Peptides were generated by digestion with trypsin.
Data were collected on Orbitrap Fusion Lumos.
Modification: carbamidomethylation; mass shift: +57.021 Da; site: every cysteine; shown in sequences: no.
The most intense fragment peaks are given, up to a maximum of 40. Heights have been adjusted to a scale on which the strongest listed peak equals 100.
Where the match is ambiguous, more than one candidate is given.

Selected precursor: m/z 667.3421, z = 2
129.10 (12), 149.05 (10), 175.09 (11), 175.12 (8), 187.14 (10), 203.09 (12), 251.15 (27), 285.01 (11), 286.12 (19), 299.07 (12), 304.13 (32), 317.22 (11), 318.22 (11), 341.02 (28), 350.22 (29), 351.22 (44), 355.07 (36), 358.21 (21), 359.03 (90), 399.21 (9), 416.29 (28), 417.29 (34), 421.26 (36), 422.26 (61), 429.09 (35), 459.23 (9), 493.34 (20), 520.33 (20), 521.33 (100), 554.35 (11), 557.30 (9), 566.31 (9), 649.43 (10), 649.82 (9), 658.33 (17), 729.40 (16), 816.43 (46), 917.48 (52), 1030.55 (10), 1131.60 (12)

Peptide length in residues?
13 residues long.

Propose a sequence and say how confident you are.
MATLTSGGEKPNK (confidence 99%)

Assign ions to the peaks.
917.48: y9
816.43: y8
304.13: b3
358.21: y3
286.12: b3-H2O
658.33: precursor-H2O++
729.40: y7
129.10: y1-H2O
203.09: b2
1131.60: y11
175.09: a2
1030.55: y10
566.31: y11++
399.21: b4-H2O
459.23: y9++
557.30: y11-H2O++

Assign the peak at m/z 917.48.
It is y9 at m/z 917.48: the last 9 residues (TSGGEKPNK), charge 1+.

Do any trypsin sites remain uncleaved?
Zero missed sites.

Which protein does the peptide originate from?
G patch domain-containing protein 4 (GPATCH4, Q5T3I0), residues 112 to 124.